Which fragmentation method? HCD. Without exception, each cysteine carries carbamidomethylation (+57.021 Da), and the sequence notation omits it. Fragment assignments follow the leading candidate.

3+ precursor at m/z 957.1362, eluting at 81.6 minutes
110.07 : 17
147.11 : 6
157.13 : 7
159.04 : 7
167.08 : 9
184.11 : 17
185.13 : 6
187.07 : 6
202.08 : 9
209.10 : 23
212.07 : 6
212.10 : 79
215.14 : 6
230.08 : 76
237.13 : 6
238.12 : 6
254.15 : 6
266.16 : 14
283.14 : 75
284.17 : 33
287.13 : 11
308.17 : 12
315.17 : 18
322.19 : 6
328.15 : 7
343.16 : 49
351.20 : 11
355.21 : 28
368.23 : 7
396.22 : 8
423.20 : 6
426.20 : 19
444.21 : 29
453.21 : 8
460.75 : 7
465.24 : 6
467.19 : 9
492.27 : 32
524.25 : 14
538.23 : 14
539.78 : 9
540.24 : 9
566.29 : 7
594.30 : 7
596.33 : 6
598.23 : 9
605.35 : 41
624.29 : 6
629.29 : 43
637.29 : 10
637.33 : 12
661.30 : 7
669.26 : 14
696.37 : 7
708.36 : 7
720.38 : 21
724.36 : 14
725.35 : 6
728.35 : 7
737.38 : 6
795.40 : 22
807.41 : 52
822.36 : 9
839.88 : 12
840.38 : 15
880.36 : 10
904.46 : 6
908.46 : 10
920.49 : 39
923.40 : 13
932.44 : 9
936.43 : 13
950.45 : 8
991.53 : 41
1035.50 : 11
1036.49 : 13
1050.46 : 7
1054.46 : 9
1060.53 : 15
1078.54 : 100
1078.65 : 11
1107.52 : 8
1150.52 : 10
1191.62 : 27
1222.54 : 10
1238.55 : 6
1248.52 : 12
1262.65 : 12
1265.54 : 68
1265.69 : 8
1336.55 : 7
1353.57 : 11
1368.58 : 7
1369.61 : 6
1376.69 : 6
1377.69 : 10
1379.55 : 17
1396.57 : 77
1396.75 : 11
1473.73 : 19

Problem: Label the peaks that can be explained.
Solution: [(147.11, "y1"), (284.17, "y2"), (355.21, "y3"), (492.27, "y4"), (605.35, "y5"), (720.38, "y6"), (807.41, "y7"), (920.49, "y8"), (460.75, "y8++"), (991.53, "y9"), (539.78, "y10++"), (596.33, "y11++"), (904.46, "y26+++"), (159.04, "b1"), (230.08, "b2"), (343.16, "b3"), (444.21, "b4"), (629.29, "b6"), (728.35, "b7"), (839.88, "b16++"), (266.16, "y2-H2O"), (212.07, "b2-H2O"), (426.20, "b4-H2O"), (540.24, "b5-H2O"), (624.29, "b12-H2O++"), (202.08, "a2"), (315.17, "a3"), (283.14, "internal-PNA"), (287.13, "internal-TNA"), (308.17, "internal-VAH"), (322.19, "internal-LHA"), (396.22, "internal-PNAL"), (423.20, "internal-AHVD"), (453.21, "internal-SDLH"), (467.19, "internal-HVDD"), (110.07, "imm H"), (840.38, "b16++ iso1")]

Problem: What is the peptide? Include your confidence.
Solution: [Carbamyl]-DALTNAVAHVDDMPNALSALSDLHAHK - 0.99